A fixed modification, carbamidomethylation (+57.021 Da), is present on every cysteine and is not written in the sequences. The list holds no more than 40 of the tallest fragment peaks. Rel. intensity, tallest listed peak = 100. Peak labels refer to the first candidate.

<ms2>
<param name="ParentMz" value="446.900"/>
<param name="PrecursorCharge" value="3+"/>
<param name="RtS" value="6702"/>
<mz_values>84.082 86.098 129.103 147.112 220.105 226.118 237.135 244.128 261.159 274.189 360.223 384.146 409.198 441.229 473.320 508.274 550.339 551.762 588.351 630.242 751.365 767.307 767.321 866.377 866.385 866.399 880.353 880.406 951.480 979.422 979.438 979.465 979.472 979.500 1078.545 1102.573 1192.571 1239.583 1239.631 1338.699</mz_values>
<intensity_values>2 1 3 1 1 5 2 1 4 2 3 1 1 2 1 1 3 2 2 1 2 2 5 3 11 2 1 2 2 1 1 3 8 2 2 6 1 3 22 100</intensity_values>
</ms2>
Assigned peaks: y1 (147.112), y2 (261.159), y3 (360.223), y4 (473.320), y5 (588.351), y9 (1102.573), y9²⁺ (551.762), y10 (1239.631), b2 (237.135), b4 (508.274), b6 (751.365), b7 (866.377), b8 (979.465), b9 (1078.545), b10 (1192.571), y1-H2O (129.103), y2-NH3 (244.128), a8 (951.480), prec-NH3³⁺ (441.229), prec (1338.699), int HRD (409.198), imm(K-NH3) (84.082), imm(L/I) (86.098)
Proposed peptide: VHRDQDDIVNK
Assignment confidence: 99%
PTMs: none | Elemental formula: C55H91N19O20 | Bonds covered: 8 of 10 | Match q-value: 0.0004 | Neutral mass: 1337.678 Da | Order taken from the database: R3-D4, Q5-D6

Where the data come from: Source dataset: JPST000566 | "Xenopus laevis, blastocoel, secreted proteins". Sample source (organism): Xenopus laevis. Protease: trypsin.